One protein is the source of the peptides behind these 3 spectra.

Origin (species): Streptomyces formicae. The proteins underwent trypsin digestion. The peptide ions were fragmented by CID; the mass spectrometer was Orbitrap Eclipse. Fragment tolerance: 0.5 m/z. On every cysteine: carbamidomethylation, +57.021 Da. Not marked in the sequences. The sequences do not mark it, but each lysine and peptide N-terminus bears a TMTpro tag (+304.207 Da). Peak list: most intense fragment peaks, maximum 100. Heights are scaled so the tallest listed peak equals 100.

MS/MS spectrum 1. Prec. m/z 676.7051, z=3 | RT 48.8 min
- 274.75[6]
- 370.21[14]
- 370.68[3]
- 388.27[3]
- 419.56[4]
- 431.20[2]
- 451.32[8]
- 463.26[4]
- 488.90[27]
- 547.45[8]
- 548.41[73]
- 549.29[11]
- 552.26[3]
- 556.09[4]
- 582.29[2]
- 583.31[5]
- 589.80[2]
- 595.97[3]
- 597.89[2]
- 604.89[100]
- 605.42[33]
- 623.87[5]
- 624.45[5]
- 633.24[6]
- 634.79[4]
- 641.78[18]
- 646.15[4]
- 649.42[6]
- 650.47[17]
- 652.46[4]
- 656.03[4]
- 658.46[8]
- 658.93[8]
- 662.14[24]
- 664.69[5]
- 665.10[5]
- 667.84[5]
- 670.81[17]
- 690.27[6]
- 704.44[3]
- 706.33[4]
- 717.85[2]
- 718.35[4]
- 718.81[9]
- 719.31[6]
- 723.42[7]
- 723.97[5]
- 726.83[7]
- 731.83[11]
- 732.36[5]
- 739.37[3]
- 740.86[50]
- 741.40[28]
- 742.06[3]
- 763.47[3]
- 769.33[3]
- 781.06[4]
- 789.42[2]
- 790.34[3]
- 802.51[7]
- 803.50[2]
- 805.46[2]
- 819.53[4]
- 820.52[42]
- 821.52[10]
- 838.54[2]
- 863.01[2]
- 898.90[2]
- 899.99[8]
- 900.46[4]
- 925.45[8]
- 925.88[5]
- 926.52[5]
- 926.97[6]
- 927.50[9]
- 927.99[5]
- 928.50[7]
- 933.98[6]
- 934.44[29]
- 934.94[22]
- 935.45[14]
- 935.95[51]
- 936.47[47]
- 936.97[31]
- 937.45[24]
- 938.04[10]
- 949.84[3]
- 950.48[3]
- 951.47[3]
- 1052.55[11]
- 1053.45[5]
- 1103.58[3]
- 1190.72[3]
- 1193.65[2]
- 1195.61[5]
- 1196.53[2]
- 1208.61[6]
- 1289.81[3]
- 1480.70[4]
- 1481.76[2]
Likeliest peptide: RYDVSPADGGGTPK (prob. 99%)
Fragment assignments: b8^2 = 604.89, y2 = 548.41, b12^2 = 740.86, y6 = 820.52, b10^2 = 662.14, precursor-18^3 = 670.81, b3^2 = 370.21, b12-18^2 = 731.83, y2 M+1 = 549.29, b5 = 925.45, y1 = 451.32, b7^2 = 547.45, y6-18 = 802.51, b8 = 1208.61, y3 = 649.42, b2 = 624.45, y4 = 706.33, b12 = 1480.70, y11 = 1289.81, y5 = 763.47, b3 = 739.37, y9 = 1103.58, b13^2 = 789.42, b4 = 838.54, b12 M+1 = 1481.76, y6-18 M+1 = 803.50

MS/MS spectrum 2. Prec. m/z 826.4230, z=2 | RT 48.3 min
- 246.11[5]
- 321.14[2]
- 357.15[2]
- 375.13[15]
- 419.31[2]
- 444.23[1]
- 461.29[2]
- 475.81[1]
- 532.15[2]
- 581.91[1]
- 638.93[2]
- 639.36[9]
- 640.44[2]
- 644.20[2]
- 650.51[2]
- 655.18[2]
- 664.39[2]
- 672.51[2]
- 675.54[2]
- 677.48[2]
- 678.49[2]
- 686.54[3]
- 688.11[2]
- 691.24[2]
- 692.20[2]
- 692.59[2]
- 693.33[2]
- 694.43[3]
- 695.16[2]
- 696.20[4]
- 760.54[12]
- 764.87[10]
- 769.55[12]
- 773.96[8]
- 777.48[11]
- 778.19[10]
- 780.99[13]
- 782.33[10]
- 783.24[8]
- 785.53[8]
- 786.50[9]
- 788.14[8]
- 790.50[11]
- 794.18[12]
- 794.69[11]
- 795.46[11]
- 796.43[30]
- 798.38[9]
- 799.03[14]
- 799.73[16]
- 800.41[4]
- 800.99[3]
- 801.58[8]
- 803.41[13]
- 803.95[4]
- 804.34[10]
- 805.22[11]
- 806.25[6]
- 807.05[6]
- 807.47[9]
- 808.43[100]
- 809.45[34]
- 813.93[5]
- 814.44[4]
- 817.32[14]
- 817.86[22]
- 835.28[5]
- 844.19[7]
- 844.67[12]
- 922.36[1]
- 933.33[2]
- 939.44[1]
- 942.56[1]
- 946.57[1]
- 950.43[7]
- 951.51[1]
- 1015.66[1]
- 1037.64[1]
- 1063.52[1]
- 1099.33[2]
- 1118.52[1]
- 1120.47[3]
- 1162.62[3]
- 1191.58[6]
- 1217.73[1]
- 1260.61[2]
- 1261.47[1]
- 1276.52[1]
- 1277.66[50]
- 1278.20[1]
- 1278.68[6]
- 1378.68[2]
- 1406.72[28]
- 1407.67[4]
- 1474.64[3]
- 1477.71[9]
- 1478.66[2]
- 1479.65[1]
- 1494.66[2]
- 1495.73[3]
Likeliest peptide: RACEELVDEAR (prob. 99%)
Fragment assignments: b8 = 1277.66, b9 = 1406.72, y3 = 375.13, precursor-18^2 = 817.32, b4-18 = 803.41, b8^2 = 639.36, b10 = 1477.71, b5 = 950.43, y10 = 1191.58, y2 = 246.11, b9 M+1 = 1407.67, y7-17 = 814.44, b7 = 1162.62, y9 = 1120.47, a9 = 1378.68, b3 = 692.59, b5-17 = 933.33, b1 = 461.29, y3-18 = 357.15, b10 M+1 = 1478.66, b5 M+1 = 951.51

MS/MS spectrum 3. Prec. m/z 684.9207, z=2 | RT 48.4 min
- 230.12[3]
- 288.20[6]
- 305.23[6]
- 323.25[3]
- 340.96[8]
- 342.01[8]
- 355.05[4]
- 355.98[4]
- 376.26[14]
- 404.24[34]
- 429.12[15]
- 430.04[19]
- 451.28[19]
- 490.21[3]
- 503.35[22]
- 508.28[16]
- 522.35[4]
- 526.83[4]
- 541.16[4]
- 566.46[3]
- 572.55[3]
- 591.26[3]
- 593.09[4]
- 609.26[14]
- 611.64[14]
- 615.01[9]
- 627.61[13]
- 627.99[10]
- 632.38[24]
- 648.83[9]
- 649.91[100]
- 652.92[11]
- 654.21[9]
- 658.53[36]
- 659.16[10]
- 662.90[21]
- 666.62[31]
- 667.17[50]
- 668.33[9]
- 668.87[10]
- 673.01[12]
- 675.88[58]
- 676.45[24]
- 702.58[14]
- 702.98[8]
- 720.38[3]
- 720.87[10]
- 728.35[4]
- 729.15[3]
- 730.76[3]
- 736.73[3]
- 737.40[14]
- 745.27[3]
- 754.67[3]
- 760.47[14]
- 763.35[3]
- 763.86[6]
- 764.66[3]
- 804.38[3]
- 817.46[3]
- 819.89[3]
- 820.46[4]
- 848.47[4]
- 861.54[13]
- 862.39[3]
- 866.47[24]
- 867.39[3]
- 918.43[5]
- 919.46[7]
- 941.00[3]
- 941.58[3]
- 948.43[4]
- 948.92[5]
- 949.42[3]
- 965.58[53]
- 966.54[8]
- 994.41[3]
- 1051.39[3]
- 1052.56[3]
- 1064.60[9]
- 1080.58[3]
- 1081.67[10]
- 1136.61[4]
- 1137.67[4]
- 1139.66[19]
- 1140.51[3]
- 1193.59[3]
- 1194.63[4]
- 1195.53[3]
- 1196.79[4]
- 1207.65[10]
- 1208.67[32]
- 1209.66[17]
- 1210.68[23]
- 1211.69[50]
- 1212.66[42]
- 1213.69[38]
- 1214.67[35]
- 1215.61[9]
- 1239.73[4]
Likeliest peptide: VVEQTGK (prob. 99%)
Fragment assignments: precursor-18^2 = 675.88, y6 = 965.58, b1 = 404.24, b3 = 632.38, y5 = 866.47, b2 = 503.35, y1 = 451.28, y2 = 508.28, a1 = 376.26, b4 = 760.47, y3 = 609.26, y4 = 737.40, b5 = 861.54, y6 M+1 = 966.54, b6 = 918.43, y5-18 = 848.47, y4-17 = 720.38, y3-18 = 591.26, b5 M+1 = 862.39, y5 M+1 = 867.39, y2-18 = 490.21

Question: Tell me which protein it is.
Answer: Pseudouridine synthase (KY5_1668c, A0A291Q5A6).

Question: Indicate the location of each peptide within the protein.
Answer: RYDVSPADGGGTPK (64-77), RACEELVDEAR (162-172), VVEQTGK (312-318).

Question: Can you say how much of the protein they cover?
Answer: 8% (32 of 383 residues).